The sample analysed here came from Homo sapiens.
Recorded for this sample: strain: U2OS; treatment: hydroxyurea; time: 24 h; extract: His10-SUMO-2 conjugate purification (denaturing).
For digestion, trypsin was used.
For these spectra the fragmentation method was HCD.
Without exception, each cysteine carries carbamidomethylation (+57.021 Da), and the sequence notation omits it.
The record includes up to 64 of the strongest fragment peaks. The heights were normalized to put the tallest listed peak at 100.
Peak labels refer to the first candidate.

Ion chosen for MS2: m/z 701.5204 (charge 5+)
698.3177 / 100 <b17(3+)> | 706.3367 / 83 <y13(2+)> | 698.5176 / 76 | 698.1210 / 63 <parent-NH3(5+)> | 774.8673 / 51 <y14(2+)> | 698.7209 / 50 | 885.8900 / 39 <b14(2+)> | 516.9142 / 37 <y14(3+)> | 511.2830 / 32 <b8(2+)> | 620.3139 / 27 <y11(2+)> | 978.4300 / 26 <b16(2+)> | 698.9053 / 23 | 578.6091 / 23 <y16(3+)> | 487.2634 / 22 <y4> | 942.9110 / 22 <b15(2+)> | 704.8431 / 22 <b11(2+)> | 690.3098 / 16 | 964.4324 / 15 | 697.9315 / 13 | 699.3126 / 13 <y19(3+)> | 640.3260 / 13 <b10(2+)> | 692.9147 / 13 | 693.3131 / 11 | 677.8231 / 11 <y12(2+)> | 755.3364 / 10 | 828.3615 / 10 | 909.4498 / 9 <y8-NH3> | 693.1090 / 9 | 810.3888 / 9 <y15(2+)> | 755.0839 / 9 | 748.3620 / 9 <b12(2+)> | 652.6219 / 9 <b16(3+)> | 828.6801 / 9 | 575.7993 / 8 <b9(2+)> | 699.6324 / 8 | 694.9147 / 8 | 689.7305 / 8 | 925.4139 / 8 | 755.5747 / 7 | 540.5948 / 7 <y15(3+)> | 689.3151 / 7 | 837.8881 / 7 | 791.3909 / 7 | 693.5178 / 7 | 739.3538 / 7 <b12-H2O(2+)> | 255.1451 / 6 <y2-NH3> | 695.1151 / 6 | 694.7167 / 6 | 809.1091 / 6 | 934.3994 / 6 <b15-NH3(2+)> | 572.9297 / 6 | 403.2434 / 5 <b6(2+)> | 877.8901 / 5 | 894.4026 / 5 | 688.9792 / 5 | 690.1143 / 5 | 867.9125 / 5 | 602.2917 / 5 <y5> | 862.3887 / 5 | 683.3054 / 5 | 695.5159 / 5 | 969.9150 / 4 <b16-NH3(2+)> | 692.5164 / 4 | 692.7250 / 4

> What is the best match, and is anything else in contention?
RLHRIETDEEESCDNAHGDANQPARDSQPR [99%]

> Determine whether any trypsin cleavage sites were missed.
3: after R1, R4 and R25.